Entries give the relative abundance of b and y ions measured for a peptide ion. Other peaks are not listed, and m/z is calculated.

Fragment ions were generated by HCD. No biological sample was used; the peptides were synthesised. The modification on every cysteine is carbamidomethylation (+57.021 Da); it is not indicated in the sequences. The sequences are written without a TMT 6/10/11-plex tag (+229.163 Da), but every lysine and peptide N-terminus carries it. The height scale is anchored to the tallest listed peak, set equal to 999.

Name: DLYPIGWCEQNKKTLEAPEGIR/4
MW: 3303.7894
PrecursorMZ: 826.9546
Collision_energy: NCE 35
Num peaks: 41
175.119 488 y(1)
288.203 23 y(2)
345.197 441 b(1)
345.224 232 y(3)
458.281 627 b(2)
567.354 23 y(11)^3
571.320 186 y(5)
605.368 23 y(12)^3
621.345 999 b(3)
642.357 325 y(6)
648.054 93 y(13)^3
671.898 46 y(10)^2
691.069 23 y(14)^3
718.397 70 b(4)
744.412 70 y(15)^3
771.400 93 y(7)
774.096 70 b(13)^3
806.439 46 y(16)^3
807.778 70 b(14)^3
825.446 93 y(17)^3
831.481 139 b(5)
845.473 46 b(15)^3
850.527 46 y(11)^2
863.140 23 y(18)^3
884.484 93 y(8)
888.503 302 b(6)
895.491 232 y(19)^3
907.549 70 y(12)^2
912.166 70 b(17)^3
949.846 46 y(20)^3
971.578 46 y(13)^2
985.531 93 y(9)
987.531 116 b(19)^3
1006.539 70 b(20)^3
1036.099 46 y(14)^2
1044.233 70 b(21)^3
1074.582 23 b(7)
1116.115 93 y(15)^2
1209.154 23 y(16)^2
1237.665 93 y(17)^2
1342.733 93 y(19)^2

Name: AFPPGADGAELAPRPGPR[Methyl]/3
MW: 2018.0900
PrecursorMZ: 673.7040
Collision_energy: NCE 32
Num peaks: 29
172.108 30 y(3)^2
189.135 140 y(1)
286.187 30 y(2)
301.207 370 b(1)
347.211 80 y(6)^2
382.730 40 y(7)^2
439.272 370 y(8)^2
440.262 140 y(4)
448.276 739 b(2)
503.793 20 y(9)^2
545.328 80 b(3)
567.823 999 y(11)^2
625.336 50 y(12)^2
660.855 20 y(13)^2
689.365 70 y(14)^2
693.415 50 y(6)
699.403 70 b(5)
737.892 170 y(15)^2
764.453 30 y(7)
770.440 70 b(6)
786.418 939 y(16)^2
790.425 80 b(14)^2
859.952 250 y(17)^2
885.467 220 b(7)
915.989 60 b(17)^2
942.488 40 b(8)
1013.525 30 b(9)
1134.638 30 y(11)
1142.568 90 b(10)

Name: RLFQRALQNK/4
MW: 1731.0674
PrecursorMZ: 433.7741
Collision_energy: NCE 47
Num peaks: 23
193.639 391 b(1)^2
250.181 87 b(2)^2
310.866 195 b(5)^3
323.716 304 b(3)^2
334.545 65 b(6)^3
372.240 43 b(7)^3
376.276 999 y(1)
386.271 217 b(1)
387.745 630 b(4)^2
414.926 43 b(8)^3
465.795 152 b(5)^2
479.803 195 y(6)^2
490.319 565 y(2)
557.856 174 b(7)^2
617.367 109 y(8)^2
618.377 152 y(3)
621.885 65 b(8)^2
646.424 195 b(3)
678.907 43 b(9)^2
731.461 109 y(4)
774.482 304 b(4)
802.498 87 y(5)
958.600 43 y(6)

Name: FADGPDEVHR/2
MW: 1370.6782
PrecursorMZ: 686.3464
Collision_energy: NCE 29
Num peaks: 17
175.119 250 y(1)
312.178 30 y(2)
377.239 110 b(1)
411.246 110 y(3)
448.276 70 b(2)
540.289 370 y(4)
563.303 999 b(3)
599.291 40 b(9)^2
620.324 30 b(4)
752.369 20 y(6)
809.390 989 y(7)
832.404 340 b(6)
924.417 70 y(8)
961.446 130 b(7)
995.454 130 y(9)
1060.515 100 b(8)
1197.574 200 b(9)

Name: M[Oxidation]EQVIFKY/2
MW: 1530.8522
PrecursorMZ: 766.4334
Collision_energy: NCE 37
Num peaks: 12
506.248 80 b(2)
539.339 589 y(2)
634.307 140 b(3)
675.896 260 b(7)^2
686.407 999 y(3)
733.375 240 b(4)
799.492 979 y(4)
846.459 230 b(5)
898.560 400 y(5)
993.528 80 b(6)
1026.619 290 y(6)
1155.661 430 y(7)

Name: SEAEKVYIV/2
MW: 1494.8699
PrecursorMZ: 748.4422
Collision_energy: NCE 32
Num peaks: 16
231.170 20 y(2)
317.202 60 b(1)
446.245 100 b(2)
502.295 160 b(5)^2
517.282 30 b(3)
551.829 450 b(6)^2
633.361 999 b(7)^2
646.325 80 b(4)
689.903 959 b(8)^2
850.560 60 y(5)
979.603 20 y(6)
1003.582 20 b(5)
1050.640 50 y(7)
1102.651 20 b(6)
1179.682 40 y(8)
1265.714 10 b(7)

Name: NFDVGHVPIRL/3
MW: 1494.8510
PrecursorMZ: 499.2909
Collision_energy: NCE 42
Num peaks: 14
249.674 12 y(4)^2
288.203 74 y(2)
344.213 222 b(1)
401.287 37 y(3)
450.232 49 b(6)^2
491.282 185 b(2)
498.340 839 y(4)
597.408 222 y(5)
606.308 999 b(3)
705.377 197 b(4)
734.467 25 y(6)
762.398 629 b(5)
791.489 49 y(7)
899.457 12 b(6)